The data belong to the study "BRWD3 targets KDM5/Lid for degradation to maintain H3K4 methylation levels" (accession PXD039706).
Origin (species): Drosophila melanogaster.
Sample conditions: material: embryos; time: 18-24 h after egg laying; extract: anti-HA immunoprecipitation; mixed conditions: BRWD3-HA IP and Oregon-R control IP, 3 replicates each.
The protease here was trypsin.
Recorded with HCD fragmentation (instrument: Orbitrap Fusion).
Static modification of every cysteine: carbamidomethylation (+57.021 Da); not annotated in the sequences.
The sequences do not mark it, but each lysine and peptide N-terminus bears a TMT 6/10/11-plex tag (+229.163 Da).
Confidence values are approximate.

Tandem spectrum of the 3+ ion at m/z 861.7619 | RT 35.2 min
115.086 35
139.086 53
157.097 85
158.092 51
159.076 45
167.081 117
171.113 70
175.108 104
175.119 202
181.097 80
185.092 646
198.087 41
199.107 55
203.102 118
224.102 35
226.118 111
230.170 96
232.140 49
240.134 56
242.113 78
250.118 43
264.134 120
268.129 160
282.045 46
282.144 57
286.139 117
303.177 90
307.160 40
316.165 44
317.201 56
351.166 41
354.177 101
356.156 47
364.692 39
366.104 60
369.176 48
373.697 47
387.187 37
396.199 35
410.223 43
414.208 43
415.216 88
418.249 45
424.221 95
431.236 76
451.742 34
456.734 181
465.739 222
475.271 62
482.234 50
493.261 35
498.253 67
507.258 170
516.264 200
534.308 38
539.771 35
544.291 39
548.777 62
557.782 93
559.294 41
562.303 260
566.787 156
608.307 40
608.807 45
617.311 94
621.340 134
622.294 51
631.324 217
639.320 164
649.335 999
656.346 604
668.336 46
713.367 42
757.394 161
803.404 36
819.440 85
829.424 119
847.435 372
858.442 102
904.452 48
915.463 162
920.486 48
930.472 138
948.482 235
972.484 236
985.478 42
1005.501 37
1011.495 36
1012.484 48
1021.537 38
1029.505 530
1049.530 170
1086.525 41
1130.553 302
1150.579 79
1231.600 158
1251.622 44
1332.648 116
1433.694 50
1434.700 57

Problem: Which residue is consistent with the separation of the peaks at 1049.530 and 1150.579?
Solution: Peak-to-peak difference 101.049; matches threonine (T), residue mass 101.048.

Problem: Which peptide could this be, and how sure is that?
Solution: STGSSPTTTTTTTTGGGTTPQQQR - secure, 99%

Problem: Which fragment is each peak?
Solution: 157.10 -> int SP-CO, 158.09 -> y1-NH3, 159.08 -> int TG, 167.08 -> int SP-H2O, 171.11 -> int PT-CO, 175.11 -> int TT-CO, 175.12 -> y1, 181.10 -> int PT-H2O, 185.09 -> int SP, 199.11 -> int PT, 203.10 -> int TT, 226.12 -> int PQ, 230.17 -> tag ion, 268.13 -> int SPT-H2O, 286.14 -> int SPT, 303.18 -> y2, 317.20 -> b1, 354.18 -> int PQQ, 387.19 -> int SPTT, 414.21 -> y3-NH3, 418.25 -> b2, 431.24 -> y3, 475.27 -> b3, 482.23 -> int PQQQ, 534.31 -> a4, 544.29 -> b4-H2O, 559.29 -> y4, 562.30 -> b4, 621.34 -> a5, 631.32 -> b5-H2O, 639.32 -> y5-NH3, 649.34 -> b5, 656.35 -> y5, 757.39 -> y6, 819.44 -> a7, 829.42 -> b7-H2O, 847.44 -> b7, 858.44 -> y7, 915.46 -> y8, 920.49 -> a8, 930.47 -> b8-H2O, 948.48 -> b8, 972.48 -> y9, 1011.50 -> y20^2, 1012.48 -> y10-NH3, 1021.54 -> a9, 1029.51 -> y10, 1049.53 -> b9, 1130.55 -> y11, 1150.58 -> b10, 1231.60 -> y12, 1251.62 -> b11, 1332.65 -> y13, 1433.69 -> y14, 1434.70 -> y14 M+1

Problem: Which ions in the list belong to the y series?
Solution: y1, y2, y3, y4, y5, y6, y7, y8, y9, y10, y11, y12, y13, y14 and y20.